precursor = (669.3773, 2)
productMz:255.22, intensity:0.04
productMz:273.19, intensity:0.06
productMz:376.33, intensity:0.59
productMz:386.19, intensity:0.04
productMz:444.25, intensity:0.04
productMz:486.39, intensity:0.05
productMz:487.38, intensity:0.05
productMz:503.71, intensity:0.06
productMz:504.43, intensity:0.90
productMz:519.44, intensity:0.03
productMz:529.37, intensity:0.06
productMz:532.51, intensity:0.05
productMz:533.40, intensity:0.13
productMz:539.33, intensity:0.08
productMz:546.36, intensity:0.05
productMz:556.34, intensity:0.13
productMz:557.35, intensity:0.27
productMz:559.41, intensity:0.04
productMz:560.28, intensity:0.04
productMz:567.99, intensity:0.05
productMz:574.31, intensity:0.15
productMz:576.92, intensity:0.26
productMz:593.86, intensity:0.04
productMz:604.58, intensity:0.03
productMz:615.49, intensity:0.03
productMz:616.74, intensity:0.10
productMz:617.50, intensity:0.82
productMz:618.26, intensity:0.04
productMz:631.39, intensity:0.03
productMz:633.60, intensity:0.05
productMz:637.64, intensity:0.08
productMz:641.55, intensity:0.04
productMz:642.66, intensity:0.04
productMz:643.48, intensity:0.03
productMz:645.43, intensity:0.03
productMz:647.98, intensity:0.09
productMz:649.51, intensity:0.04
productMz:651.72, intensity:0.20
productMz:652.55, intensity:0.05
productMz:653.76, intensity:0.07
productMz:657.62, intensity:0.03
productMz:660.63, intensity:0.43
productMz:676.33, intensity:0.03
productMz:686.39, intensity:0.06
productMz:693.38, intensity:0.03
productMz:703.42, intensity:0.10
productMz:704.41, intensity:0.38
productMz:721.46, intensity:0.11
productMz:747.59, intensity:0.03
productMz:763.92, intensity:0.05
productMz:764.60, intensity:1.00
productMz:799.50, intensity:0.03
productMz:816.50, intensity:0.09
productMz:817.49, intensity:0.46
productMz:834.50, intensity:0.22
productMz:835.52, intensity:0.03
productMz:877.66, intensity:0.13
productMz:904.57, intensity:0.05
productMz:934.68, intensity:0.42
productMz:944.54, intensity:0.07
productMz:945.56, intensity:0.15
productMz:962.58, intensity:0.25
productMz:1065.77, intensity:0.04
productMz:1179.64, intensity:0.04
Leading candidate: ANSMGLFLQK[TMT6plex]
Match probability: 99%
Mods: a TMT 6/10/11-plex tag on K10; Elemental formula: C57[13C]4H101N14[15N]O16S; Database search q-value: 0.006; Protein: Squalene synthase (FDFT1, P37268); Location: 204-213; Stretches of unproven order: A1-N2
Matched peaks:
productMz:255.22, intensity:0.04, label:b3-H2O+
productMz:273.19, intensity:0.06, label:b3+
productMz:376.33, intensity:0.59, label:y1+
productMz:386.19, intensity:0.04, label:b4-H2O+
productMz:444.25, intensity:0.04, label:b5-NH3+
productMz:486.39, intensity:0.05, label:y2-H2O+
productMz:487.38, intensity:0.05, label:y2-NH3+
productMz:503.71, intensity:0.06, label:none
productMz:504.43, intensity:0.90, label:y2+
productMz:519.44, intensity:0.03, label:none
productMz:529.37, intensity:0.06, label:none
productMz:532.51, intensity:0.05, label:none
productMz:533.40, intensity:0.13, label:y7++
productMz:539.33, intensity:0.08, label:none
productMz:546.36, intensity:0.05, label:a6+
productMz:556.34, intensity:0.13, label:b6-H2O+
productMz:557.35, intensity:0.27, label:b6-NH3+
productMz:559.41, intensity:0.04, label:none
productMz:560.28, intensity:0.04, label:none
productMz:567.99, intensity:0.05, label:none
productMz:574.31, intensity:0.15, label:b6+
productMz:576.92, intensity:0.26, label:y8++
productMz:593.86, intensity:0.04, label:none
productMz:604.58, intensity:0.03, label:none
productMz:615.49, intensity:0.03, label:none
productMz:616.74, intensity:0.10, label:none
productMz:617.50, intensity:0.82, label:y3+
productMz:618.26, intensity:0.04, label:none
productMz:631.39, intensity:0.03, label:none
productMz:633.60, intensity:0.05, label:none
productMz:637.64, intensity:0.08, label:none
productMz:641.55, intensity:0.04, label:none
productMz:642.66, intensity:0.04, label:none
productMz:643.48, intensity:0.03, label:none
productMz:645.43, intensity:0.03, label:none
productMz:647.98, intensity:0.09, label:none
productMz:649.51, intensity:0.04, label:none
productMz:651.72, intensity:0.20, label:none
productMz:652.55, intensity:0.05, label:none
productMz:653.76, intensity:0.07, label:none
productMz:657.62, intensity:0.03, label:none
productMz:660.63, intensity:0.43, label:precursor-H2O++
productMz:676.33, intensity:0.03, label:none
productMz:686.39, intensity:0.06, label:none
productMz:693.38, intensity:0.03, label:a7+
productMz:703.42, intensity:0.10, label:b7-H2O+
productMz:704.41, intensity:0.38, label:b7-NH3+
productMz:721.46, intensity:0.11, label:b7+
productMz:747.59, intensity:0.03, label:y4-NH3+
productMz:763.92, intensity:0.05, label:none
productMz:764.60, intensity:1.00, label:y4+
productMz:799.50, intensity:0.03, label:none
productMz:816.50, intensity:0.09, label:b8-H2O+
productMz:817.49, intensity:0.46, label:b8-NH3+
productMz:834.50, intensity:0.22, label:b8+
productMz:835.52, intensity:0.03, label:b8+ iso1
productMz:877.66, intensity:0.13, label:y5+
productMz:904.57, intensity:0.05, label:none
productMz:934.68, intensity:0.42, label:y6+
productMz:944.54, intensity:0.07, label:b9-H2O+
productMz:945.56, intensity:0.15, label:b9-NH3+
productMz:962.58, intensity:0.25, label:b9+
productMz:1065.77, intensity:0.04, label:y7+
productMz:1179.64, intensity:0.04, label:none

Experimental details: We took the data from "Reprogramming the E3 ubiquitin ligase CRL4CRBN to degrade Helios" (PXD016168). The material is from Homo sapiens. The protein sample was treated with trypsin for digestion. MS2 spectra: CID, acquired on Orbitrap Fusion Lumos. Fragments were measured at unit resolution, so match them within 0.5 m/z.